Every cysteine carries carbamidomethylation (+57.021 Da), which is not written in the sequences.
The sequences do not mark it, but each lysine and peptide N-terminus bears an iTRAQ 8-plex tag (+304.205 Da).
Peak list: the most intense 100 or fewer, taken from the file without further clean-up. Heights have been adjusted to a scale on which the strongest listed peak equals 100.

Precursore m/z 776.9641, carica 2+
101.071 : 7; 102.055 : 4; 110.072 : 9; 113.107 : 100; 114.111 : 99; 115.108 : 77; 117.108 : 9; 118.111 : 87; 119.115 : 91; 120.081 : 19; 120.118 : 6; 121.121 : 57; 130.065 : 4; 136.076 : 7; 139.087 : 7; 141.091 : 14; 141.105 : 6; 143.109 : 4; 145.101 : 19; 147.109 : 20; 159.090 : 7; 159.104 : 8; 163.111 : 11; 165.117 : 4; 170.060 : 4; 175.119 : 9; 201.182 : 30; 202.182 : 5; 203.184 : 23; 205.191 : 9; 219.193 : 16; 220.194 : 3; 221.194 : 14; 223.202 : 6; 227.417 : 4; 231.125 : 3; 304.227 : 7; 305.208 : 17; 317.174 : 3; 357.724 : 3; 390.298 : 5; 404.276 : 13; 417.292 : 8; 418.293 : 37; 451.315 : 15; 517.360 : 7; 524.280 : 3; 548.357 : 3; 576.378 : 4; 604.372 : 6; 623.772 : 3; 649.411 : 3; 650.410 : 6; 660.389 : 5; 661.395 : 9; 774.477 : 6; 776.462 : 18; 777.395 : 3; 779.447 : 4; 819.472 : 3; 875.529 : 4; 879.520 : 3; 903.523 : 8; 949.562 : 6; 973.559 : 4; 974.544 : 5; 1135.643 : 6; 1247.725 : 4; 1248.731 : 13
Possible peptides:
1) LWGLEAQK [confident]
Modifications: only the fixed ones | Chemical formula: C58[13C]14H117N17[15N]2O18 | Theoretical neutral mass: 1551.9234 Da | Explained intensity: 65% | Bonds covered: 7 of 7 | Observed mass: 1551.914 Da
Ion assignments: y1 451.315, y3 650.410, y4 779.447, y6 949.562, y7 1135.643, b1 418.293, b2 604.372, b3 661.395, b4 774.477, b5 903.523, b6 974.544, a1 390.298, a2 576.378, a5 875.529, immonium Q 101.071, immonium E 102.055, immonium W 159.090, intact tag 305.208, reporter 113.107, reporter 114.111, reporter 115.108, reporter 117.108, reporter 118.111, reporter 119.115, reporter 120.118, reporter 121.121

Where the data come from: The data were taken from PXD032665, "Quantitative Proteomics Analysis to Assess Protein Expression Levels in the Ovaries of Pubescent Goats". The sample derives from Capra hircus. Recorded for this sample: strain: Anhui white goat; material: ovary; itraq mix: prepubertal and pubertal ovaries. Proteins were cut into peptides with trypsin. For these measurements the instrument was Q Exactive HF.